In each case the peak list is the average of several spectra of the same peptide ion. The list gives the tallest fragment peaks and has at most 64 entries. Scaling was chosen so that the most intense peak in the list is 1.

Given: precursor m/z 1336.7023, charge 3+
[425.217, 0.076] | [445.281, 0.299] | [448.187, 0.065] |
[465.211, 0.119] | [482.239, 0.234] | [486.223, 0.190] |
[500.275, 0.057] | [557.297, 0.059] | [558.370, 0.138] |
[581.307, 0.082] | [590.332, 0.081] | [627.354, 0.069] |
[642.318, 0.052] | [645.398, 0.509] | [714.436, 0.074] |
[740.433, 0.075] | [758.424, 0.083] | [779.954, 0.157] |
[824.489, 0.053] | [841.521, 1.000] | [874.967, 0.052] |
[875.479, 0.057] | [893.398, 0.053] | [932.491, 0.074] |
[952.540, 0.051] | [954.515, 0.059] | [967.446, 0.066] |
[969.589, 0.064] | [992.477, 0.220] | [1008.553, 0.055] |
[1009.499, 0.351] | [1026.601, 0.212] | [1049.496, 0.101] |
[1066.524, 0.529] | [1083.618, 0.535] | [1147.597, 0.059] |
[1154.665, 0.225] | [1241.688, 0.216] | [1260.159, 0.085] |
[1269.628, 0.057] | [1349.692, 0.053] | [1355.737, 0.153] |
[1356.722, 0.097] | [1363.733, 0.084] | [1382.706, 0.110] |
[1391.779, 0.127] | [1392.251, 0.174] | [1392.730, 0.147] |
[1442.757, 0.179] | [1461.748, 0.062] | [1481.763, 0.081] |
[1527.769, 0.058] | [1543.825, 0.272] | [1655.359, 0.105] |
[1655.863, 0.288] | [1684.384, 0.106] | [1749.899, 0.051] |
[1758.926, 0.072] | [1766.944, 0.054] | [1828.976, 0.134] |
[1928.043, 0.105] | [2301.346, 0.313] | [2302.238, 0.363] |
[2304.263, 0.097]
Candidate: LEGLERGIEEVGPN(+0.98)NVPYIVATITSNSAGGQPVSLANLK
Assignment confidence: 45%
Alternatives: LEGLERGIEEVGPNN(+0.98)VPYIVATITSNSAGGQPVSLANLK (45%)
Protein match: Tryptophanase (tnaA, P0A853)
Annotated peaks under the best match:
[425.217, 0.076] ? | [445.281, 0.299] y4 | [448.187, 0.065] ? |
[465.211, 0.119] ? | [482.239, 0.234] ? | [486.223, 0.190] ? |
[500.275, 0.057] ? | [557.297, 0.059] ? | [558.370, 0.138] y5 |
[581.307, 0.082] ? | [590.332, 0.081] ? | [627.354, 0.069] ? |
[642.318, 0.052] ? | [645.398, 0.509] y6 | [714.436, 0.074] ? |
[740.433, 0.075] ? | [758.424, 0.083] ? | [779.954, 0.157] ? |
[824.489, 0.053] y8-NH3 | [841.521, 1.000] y8 | [874.967, 0.052] ? |
[875.479, 0.057] ? | [893.398, 0.053] ? | [932.491, 0.074] ? |
[952.540, 0.051] y9-NH3 | [954.515, 0.059] ? | [967.446, 0.066] ? |
[969.589, 0.064] y9 | [992.477, 0.220] ? | [1008.553, 0.055] ? |
[1009.499, 0.351] ? | [1026.601, 0.212] y10 | [1049.496, 0.101] ? |
[1066.524, 0.529] ? | [1083.618, 0.535] y11 | [1147.597, 0.059] ? |
[1154.665, 0.225] y12 | [1241.688, 0.216] y13 | [1260.159, 0.085] ? |
[1269.628, 0.057] ? | [1349.692, 0.053] ? | [1355.737, 0.153] y14 |
[1356.722, 0.097] y14 isotope | [1363.733, 0.084] y27++ | [1382.706, 0.110] ? |
[1391.779, 0.127] ? | [1392.251, 0.174] y28++ | [1392.730, 0.147] y28++ isotope |
[1442.757, 0.179] y15 | [1461.748, 0.062] ? | [1481.763, 0.081] ? |
[1527.769, 0.058] ? | [1543.825, 0.272] y16 | [1655.359, 0.105] ? |
[1655.863, 0.288] y33++ | [1684.384, 0.106] ? | [1749.899, 0.051] ? |
[1758.926, 0.072] ? | [1766.944, 0.054] ? | [1828.976, 0.134] y19 |
[1928.043, 0.105] y20 | [2301.346, 0.313] ? | [2302.238, 0.363] ? |
[2304.263, 0.097] ?

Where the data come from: Taxon: Escherichia coli. Fragmentation = HCD.